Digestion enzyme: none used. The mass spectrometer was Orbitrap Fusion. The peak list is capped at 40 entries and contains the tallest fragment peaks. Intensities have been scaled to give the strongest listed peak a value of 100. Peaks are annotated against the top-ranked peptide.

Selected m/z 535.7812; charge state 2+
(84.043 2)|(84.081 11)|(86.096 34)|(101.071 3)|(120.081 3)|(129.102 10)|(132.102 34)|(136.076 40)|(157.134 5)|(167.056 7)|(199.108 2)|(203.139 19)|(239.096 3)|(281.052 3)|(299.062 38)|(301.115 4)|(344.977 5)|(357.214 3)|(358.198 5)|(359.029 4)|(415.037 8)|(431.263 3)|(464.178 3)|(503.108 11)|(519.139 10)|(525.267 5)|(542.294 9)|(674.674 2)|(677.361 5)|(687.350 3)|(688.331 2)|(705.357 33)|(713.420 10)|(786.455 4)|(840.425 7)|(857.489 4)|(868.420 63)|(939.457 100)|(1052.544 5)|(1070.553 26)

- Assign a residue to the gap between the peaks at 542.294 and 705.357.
  The match is tyrosine (Y): gap 163.063, residue mass 163.063.

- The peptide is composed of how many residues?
  The peptide has 9 residues.

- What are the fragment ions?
  - 132.102: y1 +I
- 203.139: y2 +A
- 357.214: b3 +KLD
- 542.294: b5 +GQ
- 705.357: b6 +Y
- 868.420: b7 +Y
- 939.457: b8 +A
- 199.108: b4-NH3^2
- 525.267: b5-NH3
- 687.350: b6-H2O
- 688.331: b6-NH3
- 677.361: a6
- 840.425: a7
- 1070.553: prec
- 301.115: int DGQ
- 464.178: int DGQY
- 84.043: imm. Q-NH3
- 84.081: imm. K-NH3
- 86.096: imm. L/I
- 101.071: imm. Q
- 136.076: imm. Y

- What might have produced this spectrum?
  KLDGQYYAI (confidence 99%)

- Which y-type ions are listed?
  y1 and y2.